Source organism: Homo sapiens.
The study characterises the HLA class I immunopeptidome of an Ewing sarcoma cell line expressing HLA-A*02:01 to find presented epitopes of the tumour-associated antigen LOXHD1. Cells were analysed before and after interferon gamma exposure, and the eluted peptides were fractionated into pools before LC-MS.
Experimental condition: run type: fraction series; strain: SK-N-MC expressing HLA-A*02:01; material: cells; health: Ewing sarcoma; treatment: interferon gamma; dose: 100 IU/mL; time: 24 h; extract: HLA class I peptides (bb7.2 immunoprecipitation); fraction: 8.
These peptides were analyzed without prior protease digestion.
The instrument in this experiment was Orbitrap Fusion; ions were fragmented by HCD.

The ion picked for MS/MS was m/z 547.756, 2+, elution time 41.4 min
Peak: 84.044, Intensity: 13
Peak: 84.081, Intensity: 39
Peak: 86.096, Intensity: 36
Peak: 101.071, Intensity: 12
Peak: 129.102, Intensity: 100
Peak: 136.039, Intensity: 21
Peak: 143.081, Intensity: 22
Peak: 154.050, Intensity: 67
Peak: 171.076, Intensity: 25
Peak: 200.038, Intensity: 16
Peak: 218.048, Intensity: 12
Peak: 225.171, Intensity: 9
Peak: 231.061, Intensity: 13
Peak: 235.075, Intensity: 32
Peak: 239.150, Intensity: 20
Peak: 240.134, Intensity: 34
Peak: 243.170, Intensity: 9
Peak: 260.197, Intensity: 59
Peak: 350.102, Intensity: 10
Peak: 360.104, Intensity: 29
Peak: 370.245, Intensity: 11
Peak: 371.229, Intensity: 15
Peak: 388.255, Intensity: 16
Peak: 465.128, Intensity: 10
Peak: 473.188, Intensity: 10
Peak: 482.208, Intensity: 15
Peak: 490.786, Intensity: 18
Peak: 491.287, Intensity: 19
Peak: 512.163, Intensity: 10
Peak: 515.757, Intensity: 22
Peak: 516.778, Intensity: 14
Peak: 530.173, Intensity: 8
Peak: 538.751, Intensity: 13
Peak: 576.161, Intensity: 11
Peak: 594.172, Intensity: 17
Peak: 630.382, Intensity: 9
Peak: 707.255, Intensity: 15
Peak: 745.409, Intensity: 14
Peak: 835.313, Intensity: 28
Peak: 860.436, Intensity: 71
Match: SM(+15.99)DDEIQKL (prob. 99%)
PTMs: oxidation on M2
Molecular formula: C44H75N11O19S
Calculated monoisotopic mass: 1093.4961 Da
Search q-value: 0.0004
Organism: Homo sapiens
Precursor neutral mass: 1093.497 Da
Labelled peaks:
immonium E-H2O	84.044
immonium K-NH3	84.081
immonium L/I	86.096
immonium Q	101.071
b2-CH4SO	171.076
internal DD	231.061
b2	235.075
y2-NH3	243.170
y2	260.197
b3	350.102
internal DDE	360.104
y3-H2O	370.245
y3-NH3	371.229
y3	388.255
b4	465.128
internal DDEI	473.188
b8^2	482.208
parent-CH4SO^2	515.757
b5-CH4SO	530.173
parent-H2O^2	538.751
b5-H2O	576.161
b5	594.172
y5	630.382
b6	707.255
y6	745.409
b7	835.313
y7	860.436